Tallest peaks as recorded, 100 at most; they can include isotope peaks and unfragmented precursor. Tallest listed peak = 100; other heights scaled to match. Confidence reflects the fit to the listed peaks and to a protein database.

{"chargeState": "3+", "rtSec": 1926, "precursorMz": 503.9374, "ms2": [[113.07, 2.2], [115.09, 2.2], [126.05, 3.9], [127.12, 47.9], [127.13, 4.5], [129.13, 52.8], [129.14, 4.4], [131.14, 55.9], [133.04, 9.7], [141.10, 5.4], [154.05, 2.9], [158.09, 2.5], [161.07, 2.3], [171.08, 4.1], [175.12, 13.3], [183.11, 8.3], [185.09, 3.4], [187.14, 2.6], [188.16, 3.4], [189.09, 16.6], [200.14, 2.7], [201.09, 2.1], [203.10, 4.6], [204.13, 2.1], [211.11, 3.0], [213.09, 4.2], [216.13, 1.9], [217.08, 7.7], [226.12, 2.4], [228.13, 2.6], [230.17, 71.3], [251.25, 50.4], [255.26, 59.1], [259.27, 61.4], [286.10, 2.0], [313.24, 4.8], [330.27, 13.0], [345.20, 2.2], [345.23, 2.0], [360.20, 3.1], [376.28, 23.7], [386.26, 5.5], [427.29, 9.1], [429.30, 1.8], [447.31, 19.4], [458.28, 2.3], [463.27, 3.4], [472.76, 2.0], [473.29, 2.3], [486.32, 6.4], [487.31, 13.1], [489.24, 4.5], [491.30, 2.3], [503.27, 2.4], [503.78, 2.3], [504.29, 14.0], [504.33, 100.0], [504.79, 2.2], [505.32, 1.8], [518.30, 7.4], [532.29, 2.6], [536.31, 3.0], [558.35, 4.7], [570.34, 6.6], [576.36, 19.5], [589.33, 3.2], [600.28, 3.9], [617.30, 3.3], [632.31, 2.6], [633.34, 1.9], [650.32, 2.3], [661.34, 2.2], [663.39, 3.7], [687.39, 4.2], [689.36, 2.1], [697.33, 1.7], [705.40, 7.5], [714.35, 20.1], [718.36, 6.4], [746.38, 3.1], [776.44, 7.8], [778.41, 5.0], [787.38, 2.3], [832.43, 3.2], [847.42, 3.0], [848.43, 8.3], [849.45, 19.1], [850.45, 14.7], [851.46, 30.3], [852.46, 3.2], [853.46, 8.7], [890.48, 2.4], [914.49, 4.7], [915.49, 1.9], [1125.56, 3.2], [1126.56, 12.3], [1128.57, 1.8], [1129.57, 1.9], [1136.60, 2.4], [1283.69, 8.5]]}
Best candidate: SEC[Carbamidomethyl]K[TMT6plex]AEEAK[TMT6plex], confident, 99%
Modifications: carbamidomethylation on C3, a TMT 6/10/11-plex tag on K4 and a TMT 6/10/11-plex tag on K9
From protein: Dynein axonemal light chain 1 (MGAL_10B006083, A0A8B6GI86)
Protein's organism: Mytilus galloprovincialis
Order not shown by the fragments: S1-E2, C3-K4
Fragment annotation: 127.12 reporter, 127.13 reporter, 129.13 reporter, 129.14 reporter, 131.14 reporter, 133.04 immonium C(cam), 189.09 a2, 217.08 b2, 230.17 whole tag, 376.28 y1, 429.30 y2-H2O, 447.31 y2, 558.35 y3-H2O, 576.36 y3, 687.39 y4-H2O, 705.40 y4, 776.44 y5

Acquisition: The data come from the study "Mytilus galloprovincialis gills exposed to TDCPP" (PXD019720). The specimen is from Mytilus galloprovincialis. Digested with trypsin. Spectrometer: LTQ Orbitrap Elite.